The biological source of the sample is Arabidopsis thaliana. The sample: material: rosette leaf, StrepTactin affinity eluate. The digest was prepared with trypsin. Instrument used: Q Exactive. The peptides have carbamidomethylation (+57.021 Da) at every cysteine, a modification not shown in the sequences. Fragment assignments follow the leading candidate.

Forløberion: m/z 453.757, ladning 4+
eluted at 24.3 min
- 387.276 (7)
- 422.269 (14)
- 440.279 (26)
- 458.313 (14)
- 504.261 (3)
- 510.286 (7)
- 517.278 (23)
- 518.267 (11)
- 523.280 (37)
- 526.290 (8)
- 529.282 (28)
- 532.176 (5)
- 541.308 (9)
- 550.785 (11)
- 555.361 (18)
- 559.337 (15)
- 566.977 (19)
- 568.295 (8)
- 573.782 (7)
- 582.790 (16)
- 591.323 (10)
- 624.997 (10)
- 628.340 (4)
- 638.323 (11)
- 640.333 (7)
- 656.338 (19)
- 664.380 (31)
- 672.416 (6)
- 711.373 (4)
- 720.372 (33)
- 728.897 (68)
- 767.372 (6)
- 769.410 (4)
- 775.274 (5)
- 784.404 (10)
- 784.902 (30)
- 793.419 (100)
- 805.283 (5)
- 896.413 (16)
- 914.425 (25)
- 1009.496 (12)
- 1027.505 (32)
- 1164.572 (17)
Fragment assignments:
y12^2 793.42
y11^2 728.90
y10^2 664.38
y12-NH3^2 784.90
y12^3 529.28
y13^3 566.98
y4 559.34
y3 422.27
y12-H2O^2 784.40
y5 672.42
b12^2 769.41
Ranked matches: {"IIEEIRQEELHFKK": "secure"}
Monoisotopic mass: 1810.9941 Da | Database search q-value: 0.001 | Residues the ladder does not order: I5-E9